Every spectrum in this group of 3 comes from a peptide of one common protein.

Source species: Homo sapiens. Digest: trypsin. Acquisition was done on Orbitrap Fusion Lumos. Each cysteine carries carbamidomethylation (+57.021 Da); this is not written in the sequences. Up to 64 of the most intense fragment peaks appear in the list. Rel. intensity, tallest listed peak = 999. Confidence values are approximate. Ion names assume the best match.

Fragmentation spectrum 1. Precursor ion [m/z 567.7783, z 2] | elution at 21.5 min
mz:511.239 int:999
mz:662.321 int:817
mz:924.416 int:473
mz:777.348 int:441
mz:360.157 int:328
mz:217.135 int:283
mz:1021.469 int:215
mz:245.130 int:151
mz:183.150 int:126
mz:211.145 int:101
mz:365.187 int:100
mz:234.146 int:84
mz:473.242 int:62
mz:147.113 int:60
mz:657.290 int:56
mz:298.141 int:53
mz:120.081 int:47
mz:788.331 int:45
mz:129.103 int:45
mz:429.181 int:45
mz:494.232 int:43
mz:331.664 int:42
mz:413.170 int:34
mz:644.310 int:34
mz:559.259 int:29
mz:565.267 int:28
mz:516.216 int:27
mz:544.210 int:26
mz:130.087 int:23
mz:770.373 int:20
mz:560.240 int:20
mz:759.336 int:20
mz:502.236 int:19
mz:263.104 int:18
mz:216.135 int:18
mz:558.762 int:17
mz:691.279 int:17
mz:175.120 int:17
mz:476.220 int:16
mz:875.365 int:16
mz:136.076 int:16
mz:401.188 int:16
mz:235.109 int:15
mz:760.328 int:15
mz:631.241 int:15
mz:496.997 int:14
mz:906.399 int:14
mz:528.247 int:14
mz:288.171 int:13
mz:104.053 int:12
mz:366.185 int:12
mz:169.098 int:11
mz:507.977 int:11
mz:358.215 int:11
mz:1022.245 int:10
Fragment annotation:
147.113 y1 +K
234.146 y2 +S
365.187 y3 +M
494.232 y4 +E
565.267 y5 +A
662.321 y6 +P
331.664 y6(2+)
777.348 y7 +D
924.416 y8 +F
1021.469 y9 +P
511.239 y9(2+)
211.145 b2 +IP
358.215 b3 +F
473.242 b4 +D
770.373 b7 +PAE
129.103 y1-H2O
130.087 y1-NH3
216.135 y2-H2O
476.220 y4-H2O
644.310 y6-H2O
759.336 y7-H2O
760.328 y7-NH3
906.399 y8-H2O
502.236 y9-H2O(2+)
183.150 a2
169.098 int(PA)
217.135 int(PF-CO)
235.109 int(FD-CO)
245.130 int(PF)
263.104 int(FD)
298.141 int(PAE)
360.157 int(PFD)
413.170 int(DPAE)
429.181 int(PAEM)
516.216 int(PAEMS)
528.247 int(PFDPA)
657.290 int(PFDPAE)
104.053 imm M
120.081 imm F
Suggested sequence: IPFDPAEMSK
How sure: 0.99

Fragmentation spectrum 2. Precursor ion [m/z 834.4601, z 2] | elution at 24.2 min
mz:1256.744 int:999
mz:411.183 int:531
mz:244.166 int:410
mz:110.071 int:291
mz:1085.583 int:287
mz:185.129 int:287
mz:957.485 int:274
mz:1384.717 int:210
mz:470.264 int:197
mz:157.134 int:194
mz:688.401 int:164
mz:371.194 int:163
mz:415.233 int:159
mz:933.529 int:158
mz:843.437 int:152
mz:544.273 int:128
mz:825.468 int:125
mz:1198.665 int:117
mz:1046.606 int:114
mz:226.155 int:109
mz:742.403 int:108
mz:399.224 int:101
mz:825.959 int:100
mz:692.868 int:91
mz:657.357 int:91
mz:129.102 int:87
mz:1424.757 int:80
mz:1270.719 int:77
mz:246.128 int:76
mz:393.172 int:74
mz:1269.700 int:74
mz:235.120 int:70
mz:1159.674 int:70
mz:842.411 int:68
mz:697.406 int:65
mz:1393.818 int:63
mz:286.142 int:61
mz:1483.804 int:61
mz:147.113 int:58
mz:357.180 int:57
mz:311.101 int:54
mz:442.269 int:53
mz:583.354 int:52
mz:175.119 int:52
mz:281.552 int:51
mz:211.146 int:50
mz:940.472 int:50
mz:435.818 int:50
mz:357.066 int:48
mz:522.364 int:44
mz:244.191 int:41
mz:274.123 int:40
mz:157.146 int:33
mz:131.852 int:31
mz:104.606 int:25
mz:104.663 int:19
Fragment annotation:
147.113 y1 +K
244.166 y2 +P
415.233 y4 +GN
544.273 y5 +E
657.357 y6 +I
843.437 y7 +W
957.485 y8 +N
1085.583 y9 +K
1198.665 y10 +L
1269.700 y11 +A
1384.717 y12 +D
692.868 y12(2+)
1483.804 y13 +V
742.403 y13(2+)
185.129 b2 +AL
399.224 b4 +VD
470.264 b5 +A
583.354 b6 +L
1424.757 b13
129.102 y1-H2O
226.155 y2-H2O
157.134 a2
442.269 a5
825.959 p-NH3(2+)
286.142 int(VDA)
Suggested sequence: ALVDALKNWIEGNPK
How sure: 0.99

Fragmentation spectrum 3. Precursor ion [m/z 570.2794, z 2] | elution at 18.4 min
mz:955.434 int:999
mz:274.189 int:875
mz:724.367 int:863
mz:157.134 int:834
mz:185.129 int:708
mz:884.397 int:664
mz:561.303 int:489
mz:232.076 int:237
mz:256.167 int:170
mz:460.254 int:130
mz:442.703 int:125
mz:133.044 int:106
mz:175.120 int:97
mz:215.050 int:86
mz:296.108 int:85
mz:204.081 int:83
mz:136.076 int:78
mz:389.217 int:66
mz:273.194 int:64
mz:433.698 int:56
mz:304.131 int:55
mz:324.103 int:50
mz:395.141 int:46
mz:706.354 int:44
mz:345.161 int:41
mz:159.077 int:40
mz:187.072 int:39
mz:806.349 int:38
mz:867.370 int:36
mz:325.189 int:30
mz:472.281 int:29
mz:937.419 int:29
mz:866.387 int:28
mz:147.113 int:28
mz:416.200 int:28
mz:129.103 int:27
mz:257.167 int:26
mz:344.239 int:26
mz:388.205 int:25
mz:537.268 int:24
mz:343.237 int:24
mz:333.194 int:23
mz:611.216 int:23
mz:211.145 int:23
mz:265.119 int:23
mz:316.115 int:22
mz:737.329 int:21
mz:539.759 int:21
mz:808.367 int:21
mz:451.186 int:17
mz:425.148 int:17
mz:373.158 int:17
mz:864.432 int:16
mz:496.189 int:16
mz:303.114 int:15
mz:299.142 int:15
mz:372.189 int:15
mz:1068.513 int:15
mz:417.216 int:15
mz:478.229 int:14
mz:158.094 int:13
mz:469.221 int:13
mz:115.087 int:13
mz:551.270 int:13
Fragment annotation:
175.120 y1 +R
274.189 y2 +V
389.217 y3 +D
460.254 y4 +A
561.303 y5 +T
724.367 y6 +Y
884.397 y7 +C
442.703 y7(2+)
955.434 y8 +A
1068.513 y9 +L
185.129 b2 +AL
256.167 b3 +A
416.200 b4 +C
158.094 y1-NH3
372.189 y3-NH3
706.354 y6-H2O
867.370 y7-NH3
433.698 y7-H2O(2+)
937.419 y8-H2O
469.221 y8-H2O(2+)
157.134 a2
388.205 a4
159.077 int(AD-CO)
187.072 int(AD)
204.081 int(AC-CO)
232.076 int(AC)
265.119 int(YT)
296.108 int(CY-CO)
324.103 int(CY)
345.161 int(LAC)
395.141 int(ACY)
451.186 int(YTAD)
496.189 int(ACYT)
133.044 imm C(cam)
136.076 imm Y
Suggested sequence: ALACYTADVR
How sure: 0.99

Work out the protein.
Antiviral innate immune response receptor RIG-I (RIGI, O95786).

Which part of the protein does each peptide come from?
ALVDALKNWIEGNPK (638-652), ALACYTADVR (815-824), IPFDPAEMSK (916-925).

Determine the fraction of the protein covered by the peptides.
Of 925 residues, they cover 35 (4%).